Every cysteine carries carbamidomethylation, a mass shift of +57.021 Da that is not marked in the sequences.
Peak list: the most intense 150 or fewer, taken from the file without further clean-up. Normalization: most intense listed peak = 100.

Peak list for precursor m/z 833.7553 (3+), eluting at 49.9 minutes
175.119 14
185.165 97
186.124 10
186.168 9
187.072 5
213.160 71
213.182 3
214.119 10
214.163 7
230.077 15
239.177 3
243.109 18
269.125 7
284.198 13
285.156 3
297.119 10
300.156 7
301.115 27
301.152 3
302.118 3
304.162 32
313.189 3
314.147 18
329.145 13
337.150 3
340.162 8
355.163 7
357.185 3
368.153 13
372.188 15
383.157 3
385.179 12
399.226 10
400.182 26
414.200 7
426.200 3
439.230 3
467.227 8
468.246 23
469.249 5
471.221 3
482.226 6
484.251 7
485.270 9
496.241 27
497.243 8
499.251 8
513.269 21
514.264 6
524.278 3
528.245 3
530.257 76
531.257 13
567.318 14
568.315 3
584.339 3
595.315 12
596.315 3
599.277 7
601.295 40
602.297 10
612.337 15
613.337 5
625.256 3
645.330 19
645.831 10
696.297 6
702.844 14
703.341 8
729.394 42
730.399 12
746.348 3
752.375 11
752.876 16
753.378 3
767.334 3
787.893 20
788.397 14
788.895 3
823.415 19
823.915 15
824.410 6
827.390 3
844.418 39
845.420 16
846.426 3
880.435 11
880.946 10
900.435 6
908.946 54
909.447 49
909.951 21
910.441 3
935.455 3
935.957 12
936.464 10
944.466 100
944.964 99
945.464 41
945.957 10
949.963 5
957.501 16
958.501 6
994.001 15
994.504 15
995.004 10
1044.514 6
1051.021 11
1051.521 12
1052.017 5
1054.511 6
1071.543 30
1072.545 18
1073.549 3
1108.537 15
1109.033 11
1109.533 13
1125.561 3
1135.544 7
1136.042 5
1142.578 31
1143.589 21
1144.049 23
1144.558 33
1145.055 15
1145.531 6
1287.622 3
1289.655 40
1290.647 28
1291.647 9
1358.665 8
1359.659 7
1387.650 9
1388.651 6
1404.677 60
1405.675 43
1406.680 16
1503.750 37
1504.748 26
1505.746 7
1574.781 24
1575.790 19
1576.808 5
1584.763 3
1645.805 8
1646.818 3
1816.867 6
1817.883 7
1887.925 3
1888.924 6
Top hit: VLADNVAGNAAVDFANIDKAPEER (99%)
Monoisotopic mass: 2498.2401 Da
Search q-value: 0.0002
Order not shown by the fragments: V1-L2, P21-E22
Peak assignments:
ion	m/z
y(1)+	175.12
y(2)+	304.16
y(4)+	530.26
y(5)+	601.30
y(5)++	301.15
y(6)+	729.39
y(7)+	844.42
y(8)+	957.50
y(9)+	1071.54
y(10)+	1142.58
y(11)+	1289.66
y(11)++	645.33
y(12)+	1404.68
y(12)++	702.84
y(13)+	1503.75
y(13)++	752.38
y(14)+	1574.78
y(14)++	787.89
y(15)+	1645.81
y(15)++	823.42
y(16)++	880.44
y(17)++	908.95
y(18)+	1887.93
y(18)++	944.47
y(19)++	994.00
y(20)++	1051.02
y(21)++	1108.54
y(22)++	1144.05
b(2)+	213.16
b(3)+	284.20
b(4)+	399.23
b(5)+	513.27
b(6)+	612.34
y(7)-NH3+	827.39
y(7)-NH3++	414.20
y(9)-NH3+	1054.51
y(10)-NH3+	1125.56
y(12)-NH3+	1387.65
y(17)-NH3++	900.44
y(18)-H2O++	935.46
y(18)-NH3++	935.96
y(22)-NH3++	1135.54
b(5)-NH3+	496.24
b(6)-NH3+	595.32
a(2)+	185.17
a(5)+	485.27
a(6)+	584.34
int. NV-CO	186.12
int. AD	187.07
int. NV	214.12
int. DN	230.08
int. AGN	243.11
int. NVA	285.16
int. LAD	300.16
int. ADN	301.12
int. AGNA	314.15
int. DNV	329.15
int. ADNV	400.18
a(2)+ iso1	186.17
b(2)+ iso1	214.16
int. ADN iso1	302.12
b(5)-NH3+ iso1	497.24
y(4)+ iso1	531.26
b(6)-NH3+ iso1	596.32
y(5)+ iso1	602.30
b(6)+ iso1	613.34
y(11)++ iso1	645.83
y(12)++ iso1	703.34
y(6)+ iso1	730.40
y(13)++ iso1	752.88
y(13)++ iso2	753.38
y(14)++ iso1	788.40
y(14)++ iso2	788.90
y(15)++ iso1	823.92
y(15)++ iso2	824.41
y(7)+ iso1	845.42
y(7)+ iso2	846.43
y(17)++ iso1	909.45
y(17)++ iso2	909.95
y(18)-NH3++ iso1	936.46
y(18)++ iso1	944.96
y(18)++ iso2	945.46
y(8)+ iso1	958.50
y(19)++ iso1	994.50
y(19)++ iso2	995.00
y(20)++ iso1	1051.52
y(20)++ iso2	1052.02
y(9)+ iso1	1072.55
y(9)+ iso2	1073.55
y(21)++ iso1	1109.03
y(21)++ iso2	1109.53
y(22)-NH3++ iso1	1136.04
y(10)+ iso1	1143.59
y(22)++ iso1	1144.56
y(22)++ iso2	1145.06
y(11)+ iso1	1290.65
y(11)+ iso2	1291.65
y(12)-NH3+ iso1	1388.65
y(12)+ iso1	1405.68
y(12)+ iso2	1406.68
y(13)+ iso1	1504.75
y(13)+ iso2	1505.75
y(14)+ iso1	1575.79
y(15)+ iso1	1646.82
y(18)+ iso1	1888.92

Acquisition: Bead-beating extraction, short SDS-PAGE band, reduction and alkylation, trypsin digestion; nanoLC on C18, 60 min gradient, Q Exactive HF data-dependent top20. Conditions of this sample: organism: biofilm bacterial community (Sphingomonas, Caulobacter, Acidovorax); material: biofilm scraped from pool wall; setting: storage pool for radioactive materials in a nuclear facility. Proteins were digested with trypsin. The mass spectrometer was Q Exactive HF.